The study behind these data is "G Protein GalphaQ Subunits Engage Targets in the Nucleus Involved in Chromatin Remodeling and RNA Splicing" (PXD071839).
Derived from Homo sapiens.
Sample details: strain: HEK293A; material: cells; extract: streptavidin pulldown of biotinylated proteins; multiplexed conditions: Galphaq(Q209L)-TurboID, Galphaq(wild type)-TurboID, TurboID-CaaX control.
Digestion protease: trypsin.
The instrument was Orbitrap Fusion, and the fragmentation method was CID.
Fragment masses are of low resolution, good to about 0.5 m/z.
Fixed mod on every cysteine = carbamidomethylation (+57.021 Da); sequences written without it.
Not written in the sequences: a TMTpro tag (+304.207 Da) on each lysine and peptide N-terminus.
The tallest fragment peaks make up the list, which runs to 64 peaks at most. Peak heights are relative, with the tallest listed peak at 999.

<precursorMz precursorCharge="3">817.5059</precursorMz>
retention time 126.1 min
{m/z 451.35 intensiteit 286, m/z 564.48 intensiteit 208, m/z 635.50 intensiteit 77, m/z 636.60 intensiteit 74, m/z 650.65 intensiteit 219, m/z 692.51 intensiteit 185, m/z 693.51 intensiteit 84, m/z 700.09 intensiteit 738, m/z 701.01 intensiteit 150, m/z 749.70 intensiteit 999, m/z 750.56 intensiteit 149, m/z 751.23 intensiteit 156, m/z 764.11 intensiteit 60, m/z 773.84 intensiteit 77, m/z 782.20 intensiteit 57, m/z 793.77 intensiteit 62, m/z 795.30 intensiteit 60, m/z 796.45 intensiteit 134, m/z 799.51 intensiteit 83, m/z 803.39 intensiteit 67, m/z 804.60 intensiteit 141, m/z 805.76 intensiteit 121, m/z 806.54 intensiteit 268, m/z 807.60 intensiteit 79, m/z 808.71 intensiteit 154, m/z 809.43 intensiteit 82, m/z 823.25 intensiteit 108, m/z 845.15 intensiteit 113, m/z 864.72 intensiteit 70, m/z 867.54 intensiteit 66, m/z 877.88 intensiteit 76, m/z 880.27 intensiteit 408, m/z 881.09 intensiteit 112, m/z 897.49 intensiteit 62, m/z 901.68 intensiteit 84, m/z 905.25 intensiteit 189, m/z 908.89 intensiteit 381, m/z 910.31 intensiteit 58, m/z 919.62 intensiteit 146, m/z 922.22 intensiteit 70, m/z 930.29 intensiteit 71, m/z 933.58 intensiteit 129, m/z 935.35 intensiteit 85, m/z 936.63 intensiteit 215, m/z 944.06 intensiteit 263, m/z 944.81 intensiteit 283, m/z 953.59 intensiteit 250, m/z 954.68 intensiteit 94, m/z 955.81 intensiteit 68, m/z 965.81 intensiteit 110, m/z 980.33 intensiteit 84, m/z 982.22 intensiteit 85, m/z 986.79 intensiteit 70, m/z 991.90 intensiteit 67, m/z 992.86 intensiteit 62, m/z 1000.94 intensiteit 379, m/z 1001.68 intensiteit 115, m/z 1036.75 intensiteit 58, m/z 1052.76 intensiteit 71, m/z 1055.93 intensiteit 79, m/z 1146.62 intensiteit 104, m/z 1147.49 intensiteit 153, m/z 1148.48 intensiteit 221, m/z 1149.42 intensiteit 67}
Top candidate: KVTGASFVVFNGALK - 0.99
Modified residues: only the fixed ones
Molecular formula: C96[13C]21H191N21[15N]6O28
Theoretical neutral mass: 2449.4879 Da
Error: +3.3 ppm
Share of listed intensity explained: 52%
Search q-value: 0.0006
Protein match: Zinc finger FYVE domain-containing protein 16 (ZFYVE16, Q7Z3T8)
Taxon: Homo sapiens
Observed mass: 2449.496 Da
Residues whose order the peaks leave open: K1-F7
Identified fragments:
451.35 → y1
564.48 → y2
635.50 → y3
650.65 → b7(2+)
692.51 → y4
700.09 → b8(2+)
749.70 → b9(2+)
806.54 → y5
807.60 → y5+i
823.25 → b10(2+)
880.27 → b11(2+)
908.89 → b12(2+)
919.62 → b3-H2O
944.06 → b13(2+)
953.59 → y6
954.68 → y6+i
1000.94 → b14(2+)
1052.76 → y7